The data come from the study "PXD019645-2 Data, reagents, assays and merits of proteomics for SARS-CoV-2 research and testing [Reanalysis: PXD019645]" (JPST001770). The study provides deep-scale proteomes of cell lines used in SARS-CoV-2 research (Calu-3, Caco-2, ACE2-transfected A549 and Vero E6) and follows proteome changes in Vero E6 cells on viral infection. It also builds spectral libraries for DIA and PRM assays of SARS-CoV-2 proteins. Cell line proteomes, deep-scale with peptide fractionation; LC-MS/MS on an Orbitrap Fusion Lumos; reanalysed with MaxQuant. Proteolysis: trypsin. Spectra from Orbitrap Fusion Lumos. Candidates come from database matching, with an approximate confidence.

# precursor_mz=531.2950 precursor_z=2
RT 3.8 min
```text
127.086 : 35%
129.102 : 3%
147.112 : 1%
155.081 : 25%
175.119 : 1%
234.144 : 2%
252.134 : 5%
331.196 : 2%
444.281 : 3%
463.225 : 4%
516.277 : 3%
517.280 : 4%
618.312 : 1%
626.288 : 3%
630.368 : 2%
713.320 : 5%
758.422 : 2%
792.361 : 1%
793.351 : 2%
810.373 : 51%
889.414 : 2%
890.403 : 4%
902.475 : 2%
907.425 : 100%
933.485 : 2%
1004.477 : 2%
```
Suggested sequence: KSTDSVPISK
Estimated probability: 90%
PTMs: none | Elemental formula: C45H80N12O17 | Matched intensity: 5% | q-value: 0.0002 | Order taken from the database: S2-V6, P7-I8
Fragment ions:
y1-H2O 129.102
y1 147.112
y2 234.144
y4 444.281
b6 618.312
y9 933.485